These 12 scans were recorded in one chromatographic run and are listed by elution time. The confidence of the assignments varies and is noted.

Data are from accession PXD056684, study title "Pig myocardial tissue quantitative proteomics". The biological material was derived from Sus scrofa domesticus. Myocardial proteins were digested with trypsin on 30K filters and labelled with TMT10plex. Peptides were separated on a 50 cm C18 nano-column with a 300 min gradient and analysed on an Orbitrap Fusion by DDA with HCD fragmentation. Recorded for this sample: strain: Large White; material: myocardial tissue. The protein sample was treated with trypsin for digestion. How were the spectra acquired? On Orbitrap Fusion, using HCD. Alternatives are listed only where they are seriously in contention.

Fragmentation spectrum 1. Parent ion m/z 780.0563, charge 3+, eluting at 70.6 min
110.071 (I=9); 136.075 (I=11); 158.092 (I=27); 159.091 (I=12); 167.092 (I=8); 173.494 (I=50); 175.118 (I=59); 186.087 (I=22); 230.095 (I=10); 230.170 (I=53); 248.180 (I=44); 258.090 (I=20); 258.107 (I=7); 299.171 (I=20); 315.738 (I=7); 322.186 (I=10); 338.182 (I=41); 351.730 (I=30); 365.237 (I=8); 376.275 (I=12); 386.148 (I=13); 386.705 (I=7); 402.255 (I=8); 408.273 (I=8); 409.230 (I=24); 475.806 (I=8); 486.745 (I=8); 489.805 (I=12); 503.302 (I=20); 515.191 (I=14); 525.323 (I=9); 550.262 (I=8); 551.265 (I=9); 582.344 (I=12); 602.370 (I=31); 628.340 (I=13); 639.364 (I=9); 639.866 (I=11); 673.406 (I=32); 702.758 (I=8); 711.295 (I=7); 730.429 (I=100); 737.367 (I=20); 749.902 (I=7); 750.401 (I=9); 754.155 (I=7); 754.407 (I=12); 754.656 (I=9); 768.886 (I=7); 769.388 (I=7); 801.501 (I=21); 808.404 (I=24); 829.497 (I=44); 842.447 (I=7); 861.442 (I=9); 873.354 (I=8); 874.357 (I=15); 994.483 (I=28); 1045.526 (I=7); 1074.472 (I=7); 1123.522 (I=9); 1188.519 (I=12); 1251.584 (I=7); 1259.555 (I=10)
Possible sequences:
1. [+229.1629]-ATTVAGVPC[+57.0215]QEWAAQEPHR at M+1, probability 99%
What each peak is:
110.071  H immonium
158.092  y1-17
159.091  W immonium
175.118  y1
230.095  PC[+57.0215]-28 internal
230.170  intact tag
258.090  PC[+57.0215] internal
258.107  QE internal
386.148  PC[+57.0215]Q internal
402.255  b2
409.230  y3
503.302  b3
515.191  PC[+57.0215]QE internal
602.370  b4
673.406  b5
730.429  b6
737.367  y6
801.501  a7
808.404  y7
829.497  b7
994.483  y8
1123.522  y9
1251.584  y10

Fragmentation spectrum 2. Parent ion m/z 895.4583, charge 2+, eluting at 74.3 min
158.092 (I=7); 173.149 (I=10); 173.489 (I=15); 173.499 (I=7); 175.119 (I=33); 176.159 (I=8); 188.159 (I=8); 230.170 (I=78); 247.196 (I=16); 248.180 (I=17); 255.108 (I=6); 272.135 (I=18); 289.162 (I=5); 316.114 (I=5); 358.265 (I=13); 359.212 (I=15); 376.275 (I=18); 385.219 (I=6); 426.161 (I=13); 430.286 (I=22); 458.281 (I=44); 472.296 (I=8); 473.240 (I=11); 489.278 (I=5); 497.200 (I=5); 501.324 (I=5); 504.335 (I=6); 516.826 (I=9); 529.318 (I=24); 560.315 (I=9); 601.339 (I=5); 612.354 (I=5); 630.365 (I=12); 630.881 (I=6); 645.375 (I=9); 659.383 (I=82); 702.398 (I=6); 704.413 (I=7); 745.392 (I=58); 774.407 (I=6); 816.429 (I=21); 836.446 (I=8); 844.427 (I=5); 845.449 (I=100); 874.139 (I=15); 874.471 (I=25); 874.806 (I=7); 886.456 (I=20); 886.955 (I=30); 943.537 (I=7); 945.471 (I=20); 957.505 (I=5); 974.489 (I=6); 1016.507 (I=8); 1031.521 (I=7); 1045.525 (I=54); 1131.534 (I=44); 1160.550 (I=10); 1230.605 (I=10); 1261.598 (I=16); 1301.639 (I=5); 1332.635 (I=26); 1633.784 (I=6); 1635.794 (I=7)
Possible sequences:
1. [+229.1629]-K[+100.0160]ATDAEADVASLNR, probability 90%
What each peak is:
158.092  y1-17
175.119  y1
230.170  intact tag
272.135  y2-17
289.162  y2
316.114  DAE internal
385.219  y3-17
430.286  a1
458.281  b1
489.278  y4
501.324  a2
529.318  b2
560.315  y5
612.354  b3-18
630.365  b3
659.383  y6
745.392  b4
774.407  y7
816.429  b5
845.449  y8
886.456  parent-18(2+)
886.955  parent-18(2+) 13C
945.471  b6
974.489  y9
1016.507  b7
1045.525  y10
1131.534  b8
1160.550  y11
1230.605  b9
1261.598  y12
1301.639  b10
1332.635  y13

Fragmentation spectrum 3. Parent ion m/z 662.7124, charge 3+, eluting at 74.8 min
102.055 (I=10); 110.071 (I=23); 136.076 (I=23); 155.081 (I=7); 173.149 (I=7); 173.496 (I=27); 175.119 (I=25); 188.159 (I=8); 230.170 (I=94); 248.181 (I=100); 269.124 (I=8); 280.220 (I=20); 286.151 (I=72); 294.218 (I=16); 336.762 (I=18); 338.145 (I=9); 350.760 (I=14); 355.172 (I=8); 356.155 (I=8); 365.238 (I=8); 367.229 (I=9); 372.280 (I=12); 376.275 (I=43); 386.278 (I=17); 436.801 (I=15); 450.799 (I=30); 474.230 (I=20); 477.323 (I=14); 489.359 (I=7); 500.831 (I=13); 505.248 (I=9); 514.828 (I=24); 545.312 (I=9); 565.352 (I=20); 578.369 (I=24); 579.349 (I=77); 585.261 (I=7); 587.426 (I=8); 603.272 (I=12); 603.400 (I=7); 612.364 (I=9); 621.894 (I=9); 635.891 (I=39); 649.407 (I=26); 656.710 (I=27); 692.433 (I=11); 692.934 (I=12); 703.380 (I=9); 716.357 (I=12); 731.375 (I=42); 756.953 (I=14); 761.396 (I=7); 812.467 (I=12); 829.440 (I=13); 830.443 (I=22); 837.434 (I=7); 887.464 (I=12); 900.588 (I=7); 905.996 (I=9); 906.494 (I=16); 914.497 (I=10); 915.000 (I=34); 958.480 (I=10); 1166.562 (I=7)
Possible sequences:
1. [+229.1629]-K[+229.1629]LAEQELIETSE[-18.0106]R, probability 90%
What each peak is:
102.055  E immonium
175.119  y1
230.170  intact tag
269.124  y2-17
286.151  y2
294.218  b1(2+)
350.760  b2(2+)
355.172  y3-18
356.155  y3-17
386.278  b3(2+)
450.799  b4(2+)
474.230  y4
514.828  b5(2+)
579.349  b6(2+)
585.261  y5-18
587.426  b1
603.272  y5
635.891  b7(2+)
656.710  parent-18(3+)
692.433  b8(2+)
692.934  b8(2+) 13C
716.357  y6
756.953  b9(2+)
829.440  y7
900.588  b4
958.480  y8

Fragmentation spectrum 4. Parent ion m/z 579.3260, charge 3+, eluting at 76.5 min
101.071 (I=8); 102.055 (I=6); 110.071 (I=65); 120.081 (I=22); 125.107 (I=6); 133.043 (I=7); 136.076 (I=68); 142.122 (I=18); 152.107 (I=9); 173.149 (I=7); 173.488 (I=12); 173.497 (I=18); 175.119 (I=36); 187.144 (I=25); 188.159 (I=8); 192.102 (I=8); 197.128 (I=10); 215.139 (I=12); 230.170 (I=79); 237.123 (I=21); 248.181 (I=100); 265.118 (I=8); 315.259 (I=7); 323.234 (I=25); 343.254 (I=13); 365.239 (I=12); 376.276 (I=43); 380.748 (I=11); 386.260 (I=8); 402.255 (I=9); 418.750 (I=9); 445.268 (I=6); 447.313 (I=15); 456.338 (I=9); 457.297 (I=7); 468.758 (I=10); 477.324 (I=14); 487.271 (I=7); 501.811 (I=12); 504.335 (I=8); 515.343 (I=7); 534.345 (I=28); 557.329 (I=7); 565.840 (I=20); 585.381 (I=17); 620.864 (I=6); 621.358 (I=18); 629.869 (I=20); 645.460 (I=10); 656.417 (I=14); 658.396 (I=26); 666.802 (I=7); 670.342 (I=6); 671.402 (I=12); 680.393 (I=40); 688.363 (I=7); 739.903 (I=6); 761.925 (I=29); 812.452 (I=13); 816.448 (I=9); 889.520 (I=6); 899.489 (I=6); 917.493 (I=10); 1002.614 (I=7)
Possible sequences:
1. [+229.1629]-LLEAC[+57.0215]TFHSAK[+229.1629] at M+1, probability 99%
What each peak is:
102.055  E immonium
110.071  H immonium
120.081  F immonium
133.043  C(cam) immonium
230.170  intact tag
315.259  a1
343.254  b1
376.276  y1
447.313  y2
456.338  b2
534.345  y3
585.381  b3
656.417  b4
671.402  y4
816.448  b5
899.489  b6-18
917.493  b6

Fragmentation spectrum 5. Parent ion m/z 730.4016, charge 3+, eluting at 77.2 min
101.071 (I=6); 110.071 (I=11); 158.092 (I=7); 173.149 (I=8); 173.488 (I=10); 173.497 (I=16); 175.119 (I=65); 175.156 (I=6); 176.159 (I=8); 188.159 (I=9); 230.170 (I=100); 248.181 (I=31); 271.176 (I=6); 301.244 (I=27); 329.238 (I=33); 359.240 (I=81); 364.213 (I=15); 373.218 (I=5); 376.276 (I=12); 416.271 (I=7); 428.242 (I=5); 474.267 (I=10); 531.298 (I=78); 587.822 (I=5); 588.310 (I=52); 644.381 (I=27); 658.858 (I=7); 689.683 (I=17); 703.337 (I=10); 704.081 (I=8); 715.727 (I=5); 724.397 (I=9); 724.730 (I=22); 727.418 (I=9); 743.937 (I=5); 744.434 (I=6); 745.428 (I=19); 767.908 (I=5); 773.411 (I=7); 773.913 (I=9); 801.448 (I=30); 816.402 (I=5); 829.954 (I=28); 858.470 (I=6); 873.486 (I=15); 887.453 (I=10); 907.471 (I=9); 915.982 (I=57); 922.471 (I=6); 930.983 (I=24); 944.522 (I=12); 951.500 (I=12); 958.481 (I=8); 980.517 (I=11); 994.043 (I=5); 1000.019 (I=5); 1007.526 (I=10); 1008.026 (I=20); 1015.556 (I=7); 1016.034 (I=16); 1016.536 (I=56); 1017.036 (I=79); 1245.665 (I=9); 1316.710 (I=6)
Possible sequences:
1. [+229.1629]-VSDLTQAANK[+229.1629]N[+0.9840]NDALR, probability 99%
What each peak is:
101.071  Q immonium
158.092  y1-17
175.119  y1
230.170  intact tag
271.176  y2-17
301.244  a1
329.238  b1
359.240  y3
416.271  b2
474.267  y4
531.298  b3
587.822  y8(2+)
588.310  y5
644.381  b4
658.858  y10(2+)
703.337  y6
724.397  parent-18(3+)
724.730  parent-17(3+)
727.418  b5-18
743.937  b10(2+)
744.434  b10(2+) 13C
745.428  b5
773.411  y12(2+)
773.913  y12(2+) 13C
801.448  b11(2+)
829.954  y13(2+)
858.470  b12(2+)
873.486  b6
907.471  b13-17(2+)
915.982  b13(2+)
922.471  y15-17(2+)
930.983  y15(2+)
944.522  b7
951.500  b14(2+)
1015.556  b8
1245.665  y9
1316.710  y10

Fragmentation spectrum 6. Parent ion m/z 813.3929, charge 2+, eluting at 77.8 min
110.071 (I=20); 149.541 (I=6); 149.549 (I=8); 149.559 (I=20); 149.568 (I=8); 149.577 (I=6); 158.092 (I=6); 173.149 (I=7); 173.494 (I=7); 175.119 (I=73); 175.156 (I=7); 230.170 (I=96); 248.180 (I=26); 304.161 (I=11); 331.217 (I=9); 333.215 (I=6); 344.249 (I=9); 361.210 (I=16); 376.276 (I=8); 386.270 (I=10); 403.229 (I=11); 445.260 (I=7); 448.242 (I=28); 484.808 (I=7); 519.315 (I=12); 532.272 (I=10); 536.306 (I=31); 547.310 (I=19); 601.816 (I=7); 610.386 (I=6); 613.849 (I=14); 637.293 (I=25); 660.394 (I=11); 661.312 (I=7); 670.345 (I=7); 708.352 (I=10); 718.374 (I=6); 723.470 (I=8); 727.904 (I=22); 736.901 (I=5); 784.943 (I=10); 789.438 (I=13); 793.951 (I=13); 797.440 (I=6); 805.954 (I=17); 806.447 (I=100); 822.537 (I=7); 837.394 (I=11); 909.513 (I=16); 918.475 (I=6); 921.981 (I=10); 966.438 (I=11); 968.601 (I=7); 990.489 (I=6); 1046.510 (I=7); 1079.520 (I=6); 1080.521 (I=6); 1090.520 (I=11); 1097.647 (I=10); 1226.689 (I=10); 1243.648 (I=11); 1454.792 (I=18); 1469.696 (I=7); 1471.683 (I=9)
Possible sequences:
1. [+229.1629]-TNLC[+57.0215]VGN[+0.9840]GFEER, probability 70%
2. none of these, probability 30%
What each peak is:
158.092  y1-17
175.119  y1
230.170  intact tag
304.161  y2
331.217  b1
445.260  b2
637.293  y5
718.374  b4
1046.510  b8

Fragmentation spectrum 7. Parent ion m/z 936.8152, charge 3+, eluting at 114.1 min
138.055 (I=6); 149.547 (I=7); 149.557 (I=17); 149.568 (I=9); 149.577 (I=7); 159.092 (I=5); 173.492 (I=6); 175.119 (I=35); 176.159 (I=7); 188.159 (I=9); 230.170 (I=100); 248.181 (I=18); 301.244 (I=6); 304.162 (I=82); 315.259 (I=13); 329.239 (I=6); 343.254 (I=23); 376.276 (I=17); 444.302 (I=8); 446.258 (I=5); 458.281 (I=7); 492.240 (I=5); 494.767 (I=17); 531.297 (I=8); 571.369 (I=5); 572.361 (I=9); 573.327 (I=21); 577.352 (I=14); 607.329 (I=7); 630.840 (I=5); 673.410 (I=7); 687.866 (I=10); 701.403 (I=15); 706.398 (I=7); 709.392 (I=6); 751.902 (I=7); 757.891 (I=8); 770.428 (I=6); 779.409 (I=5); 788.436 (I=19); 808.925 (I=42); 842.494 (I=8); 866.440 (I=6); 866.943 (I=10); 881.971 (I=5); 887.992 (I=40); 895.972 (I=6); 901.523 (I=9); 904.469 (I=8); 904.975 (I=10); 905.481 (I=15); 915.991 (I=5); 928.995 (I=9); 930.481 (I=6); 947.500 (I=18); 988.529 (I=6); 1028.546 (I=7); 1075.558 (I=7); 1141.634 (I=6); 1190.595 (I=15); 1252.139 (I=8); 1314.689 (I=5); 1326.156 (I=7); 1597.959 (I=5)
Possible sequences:
1. [+229.1629]-VSDVSRDSVN[+0.9840]LTWTAPASDGGSK[+229.1629], probability 50%
2. [+229.1629]-VSDVSRDSVNLTWTAPASDGGSK[+229.1629] at M+1, probability 10%
3. none of these, probability 40%
What each peak is under the best match:
159.092  W immonium
230.170  intact tag
301.244  a1
329.239  b1
376.276  y1
494.767  b7(2+)
531.297  b3
577.352  y4
779.409  y6
930.481  y8-17
947.500  y8
988.529  b7
1075.558  b8

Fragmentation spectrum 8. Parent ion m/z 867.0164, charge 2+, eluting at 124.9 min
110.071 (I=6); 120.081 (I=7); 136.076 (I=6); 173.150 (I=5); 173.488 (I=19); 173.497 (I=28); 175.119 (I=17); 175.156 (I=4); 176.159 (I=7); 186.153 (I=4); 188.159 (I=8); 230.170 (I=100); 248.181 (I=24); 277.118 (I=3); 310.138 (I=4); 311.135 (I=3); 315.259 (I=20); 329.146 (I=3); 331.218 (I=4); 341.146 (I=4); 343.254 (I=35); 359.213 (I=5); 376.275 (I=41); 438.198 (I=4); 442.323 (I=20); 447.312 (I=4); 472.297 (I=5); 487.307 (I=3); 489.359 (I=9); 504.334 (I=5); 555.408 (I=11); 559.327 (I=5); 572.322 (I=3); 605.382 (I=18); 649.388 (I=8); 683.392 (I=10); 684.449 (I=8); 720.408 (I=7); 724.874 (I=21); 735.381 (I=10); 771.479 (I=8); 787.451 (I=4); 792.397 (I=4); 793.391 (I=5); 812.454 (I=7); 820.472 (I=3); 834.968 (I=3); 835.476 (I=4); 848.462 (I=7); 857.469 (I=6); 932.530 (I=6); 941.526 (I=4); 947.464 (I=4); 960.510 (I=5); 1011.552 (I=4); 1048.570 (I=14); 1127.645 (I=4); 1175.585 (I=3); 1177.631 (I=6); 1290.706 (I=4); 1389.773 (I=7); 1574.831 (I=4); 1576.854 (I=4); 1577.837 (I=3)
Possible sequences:
1. [+229.1629]-IVIESLQDTQK[+229.1629] at M+1, probability 99%
What each peak is:
230.170  intact tag
315.259  a1
343.254  b1
376.275  y1
442.323  b2
487.307  y2-17
504.334  y2
555.408  b3
605.382  y3
684.449  b4
720.408  y4
771.479  b5
848.462  y5
1048.570  y7
1127.645  b8
1177.631  y8
1290.706  y9
1389.773  y10

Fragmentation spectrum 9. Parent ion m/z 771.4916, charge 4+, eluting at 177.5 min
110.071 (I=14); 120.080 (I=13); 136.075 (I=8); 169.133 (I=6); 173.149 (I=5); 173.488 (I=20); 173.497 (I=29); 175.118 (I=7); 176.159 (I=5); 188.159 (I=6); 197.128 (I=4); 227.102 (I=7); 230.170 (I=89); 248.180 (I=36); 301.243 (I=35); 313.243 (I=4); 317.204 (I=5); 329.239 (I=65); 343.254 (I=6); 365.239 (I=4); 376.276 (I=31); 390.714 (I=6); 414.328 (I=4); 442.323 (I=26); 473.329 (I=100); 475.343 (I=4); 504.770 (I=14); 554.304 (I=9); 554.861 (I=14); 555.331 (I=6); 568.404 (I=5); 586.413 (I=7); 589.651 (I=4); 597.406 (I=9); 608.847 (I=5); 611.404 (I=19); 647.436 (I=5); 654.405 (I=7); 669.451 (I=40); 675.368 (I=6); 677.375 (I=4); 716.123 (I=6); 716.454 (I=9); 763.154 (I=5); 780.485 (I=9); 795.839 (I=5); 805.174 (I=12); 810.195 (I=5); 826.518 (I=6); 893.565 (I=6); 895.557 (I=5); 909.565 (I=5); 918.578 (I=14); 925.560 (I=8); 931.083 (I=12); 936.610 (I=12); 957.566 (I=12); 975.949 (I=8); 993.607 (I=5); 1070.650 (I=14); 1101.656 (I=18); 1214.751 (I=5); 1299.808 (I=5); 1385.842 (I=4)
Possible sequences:
1. [+229.1629]-VPEVPK[+229.1629]IPVLEEK[+229.1629]PAVPVPK[+229.1629] at M+1, probability 99%
What each peak is:
169.133  VP-28 internal
197.128  VP internal
227.102  PE internal
230.170  intact tag
301.243  a1
329.239  b1
376.276  y1
473.329  y2
554.861  b6(2+)
555.331  b3
568.404  PK[+229.1629]I internal
611.404  b7(2+)
647.436  y8(2+)
654.405  b4
669.451  y4
716.123  b13(3+)
716.454  b13(3+) 13C
780.485  PEVPK[+229.1629] internal
805.174  b16(3+)
810.195  y16(3+)
893.565  PEVPK[+229.1629]I internal
918.578  y19(3+)
925.560  PVLEEK[+229.1629] internal
931.083  y13(2+)
936.610  y7

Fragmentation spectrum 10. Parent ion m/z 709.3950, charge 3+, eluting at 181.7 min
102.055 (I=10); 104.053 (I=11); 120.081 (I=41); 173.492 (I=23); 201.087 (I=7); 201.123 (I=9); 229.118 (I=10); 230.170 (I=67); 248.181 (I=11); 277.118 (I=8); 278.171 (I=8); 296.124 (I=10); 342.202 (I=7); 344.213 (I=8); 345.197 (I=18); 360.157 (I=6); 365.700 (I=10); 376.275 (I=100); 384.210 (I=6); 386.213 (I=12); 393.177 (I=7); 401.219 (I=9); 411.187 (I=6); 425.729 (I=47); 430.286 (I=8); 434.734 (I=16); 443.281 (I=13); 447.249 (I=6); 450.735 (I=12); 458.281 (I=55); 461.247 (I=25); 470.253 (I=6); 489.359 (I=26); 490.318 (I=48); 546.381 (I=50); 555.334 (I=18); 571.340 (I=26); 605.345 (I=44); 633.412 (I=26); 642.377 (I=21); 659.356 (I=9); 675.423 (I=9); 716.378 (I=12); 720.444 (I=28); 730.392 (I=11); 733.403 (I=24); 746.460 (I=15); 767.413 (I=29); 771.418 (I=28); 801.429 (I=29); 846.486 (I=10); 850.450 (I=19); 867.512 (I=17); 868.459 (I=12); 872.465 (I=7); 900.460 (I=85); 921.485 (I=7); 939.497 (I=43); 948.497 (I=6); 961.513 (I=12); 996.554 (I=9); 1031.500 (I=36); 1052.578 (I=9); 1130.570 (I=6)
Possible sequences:
1. [+229.1629]-DLPPDTALLDLQN[+0.9840]NK[+229.1629], probability 98%
What each peak is:
230.170  intact tag
342.202  LLD internal
345.197  b1
376.275  y1
411.187  PPDT internal
430.286  a2
458.281  b2
490.318  y2
555.334  b3
605.345  y3
716.378  y4-17
733.403  y4
767.413  b5
846.486  y5
850.450  b6-18
868.459  b6
921.485  b7-18
939.497  b7
961.513  y6
1052.578  b8

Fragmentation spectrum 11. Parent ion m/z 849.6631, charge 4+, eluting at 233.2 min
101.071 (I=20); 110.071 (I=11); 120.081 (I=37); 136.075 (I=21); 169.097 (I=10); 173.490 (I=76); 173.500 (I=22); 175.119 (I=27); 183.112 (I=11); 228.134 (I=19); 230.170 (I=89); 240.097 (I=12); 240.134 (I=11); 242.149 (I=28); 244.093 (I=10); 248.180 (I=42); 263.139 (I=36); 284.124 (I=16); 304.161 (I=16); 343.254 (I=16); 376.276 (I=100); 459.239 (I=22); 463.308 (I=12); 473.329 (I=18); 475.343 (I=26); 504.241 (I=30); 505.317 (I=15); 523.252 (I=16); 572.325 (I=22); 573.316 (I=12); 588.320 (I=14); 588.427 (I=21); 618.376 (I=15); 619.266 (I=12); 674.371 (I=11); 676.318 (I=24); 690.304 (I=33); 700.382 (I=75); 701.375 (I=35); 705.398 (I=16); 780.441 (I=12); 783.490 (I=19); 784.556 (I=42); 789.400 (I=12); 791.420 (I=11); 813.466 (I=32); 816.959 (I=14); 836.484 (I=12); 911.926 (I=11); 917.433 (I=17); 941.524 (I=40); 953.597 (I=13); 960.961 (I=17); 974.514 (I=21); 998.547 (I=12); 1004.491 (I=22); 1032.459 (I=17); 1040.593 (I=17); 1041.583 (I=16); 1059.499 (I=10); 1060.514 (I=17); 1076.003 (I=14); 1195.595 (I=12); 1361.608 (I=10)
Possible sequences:
1. [+229.1629]-MEADLSQLQTEVEEAVQEC[+57.0215]RN[+0.9840]AEEK[+229.1629], probability 80%
2. [+229.1629]-MEADLSQLQTEVEEAVQ[+0.9840]EC[+57.0215]RNAEEK[+229.1629], probability 5%
3. none of these, probability 15%
What each peak is under the best match:
101.071  Q immonium
230.170  intact tag
376.276  y1
505.317  y2
676.318  b4
705.398  y4
789.400  b5
960.961  y14(2+)
1004.491  b7
1076.003  y16(2+)

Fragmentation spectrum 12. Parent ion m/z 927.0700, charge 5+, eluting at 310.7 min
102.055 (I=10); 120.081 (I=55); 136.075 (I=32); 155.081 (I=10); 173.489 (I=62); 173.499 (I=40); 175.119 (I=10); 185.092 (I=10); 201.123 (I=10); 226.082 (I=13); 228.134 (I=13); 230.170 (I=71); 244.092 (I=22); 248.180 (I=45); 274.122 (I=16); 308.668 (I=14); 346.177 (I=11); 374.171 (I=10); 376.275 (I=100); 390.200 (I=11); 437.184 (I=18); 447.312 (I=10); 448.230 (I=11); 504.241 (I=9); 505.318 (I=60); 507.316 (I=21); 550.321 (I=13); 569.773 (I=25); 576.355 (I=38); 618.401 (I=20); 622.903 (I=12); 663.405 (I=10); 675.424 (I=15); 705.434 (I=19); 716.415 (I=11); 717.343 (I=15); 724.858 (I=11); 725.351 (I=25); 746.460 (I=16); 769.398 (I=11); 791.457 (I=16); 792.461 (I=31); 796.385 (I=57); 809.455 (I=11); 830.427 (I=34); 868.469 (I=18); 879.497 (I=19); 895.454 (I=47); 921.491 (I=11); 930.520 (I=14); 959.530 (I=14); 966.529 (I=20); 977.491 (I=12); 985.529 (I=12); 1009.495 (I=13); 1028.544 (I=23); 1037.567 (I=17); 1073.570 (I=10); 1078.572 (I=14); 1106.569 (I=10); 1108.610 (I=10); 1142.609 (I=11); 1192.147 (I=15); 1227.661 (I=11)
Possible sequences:
1. [+229.1629]-FTC[+57.0215]SAVNEAGTVSTSC[+57.0215]YLAVQVSEEFEK[+229.1629]ETTAVAEK[+229.1629] at M+1, probability 85%
2. none of these, probability 15%
What each peak is:
102.055  E immonium
120.081  F immonium
136.075  Y immonium
230.170  intact tag
376.275  y1
437.184  C[+57.0215]YL internal
505.318  y2
576.355  y3
675.424  y4
725.351  b4
746.460  y5
796.385  b5
895.454  b6
1009.495  b7
1028.544  y14(2+)